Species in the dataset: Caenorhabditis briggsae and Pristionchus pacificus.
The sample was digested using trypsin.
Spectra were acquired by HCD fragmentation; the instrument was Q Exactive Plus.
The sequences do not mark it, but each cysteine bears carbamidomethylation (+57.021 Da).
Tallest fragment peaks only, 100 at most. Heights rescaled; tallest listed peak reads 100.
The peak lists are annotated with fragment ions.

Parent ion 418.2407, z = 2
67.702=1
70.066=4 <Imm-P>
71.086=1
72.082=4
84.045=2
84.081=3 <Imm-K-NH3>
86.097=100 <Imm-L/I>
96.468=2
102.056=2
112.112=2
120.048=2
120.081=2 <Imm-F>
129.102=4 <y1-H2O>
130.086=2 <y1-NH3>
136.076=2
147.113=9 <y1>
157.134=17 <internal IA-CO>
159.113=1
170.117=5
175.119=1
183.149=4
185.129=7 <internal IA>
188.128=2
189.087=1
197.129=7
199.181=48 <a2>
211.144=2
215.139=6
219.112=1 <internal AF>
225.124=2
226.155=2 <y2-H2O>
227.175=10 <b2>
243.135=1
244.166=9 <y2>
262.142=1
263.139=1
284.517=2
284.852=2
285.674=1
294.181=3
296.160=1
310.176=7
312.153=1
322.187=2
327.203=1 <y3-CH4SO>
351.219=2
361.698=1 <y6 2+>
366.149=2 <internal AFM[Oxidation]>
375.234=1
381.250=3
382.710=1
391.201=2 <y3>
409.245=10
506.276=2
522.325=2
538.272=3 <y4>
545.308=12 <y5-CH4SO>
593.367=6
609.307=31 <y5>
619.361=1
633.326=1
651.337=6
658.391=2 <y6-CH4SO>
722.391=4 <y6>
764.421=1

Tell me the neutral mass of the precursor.
834.467 Da, obtained as 2 × (m/z − 1.00728).

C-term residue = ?
That is lysine (K).

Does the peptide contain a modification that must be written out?
Yes. Reportable: oxidation on M5.

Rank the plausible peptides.
LIAFM[Oxidation]PK
Estimated confidence: secure, 99%

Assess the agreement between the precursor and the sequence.
The calculated m/z equals 418.2410; accordingly, the error equals -0.6 ppm.

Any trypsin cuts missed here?
Zero missed sites.

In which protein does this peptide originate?
RNA helicase (WBGene00092157, A0A8R1Y4V8, Pristionchus pacificus), residues 202 to 208.

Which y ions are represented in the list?
y1, y2, y3, y4, y5 and y6.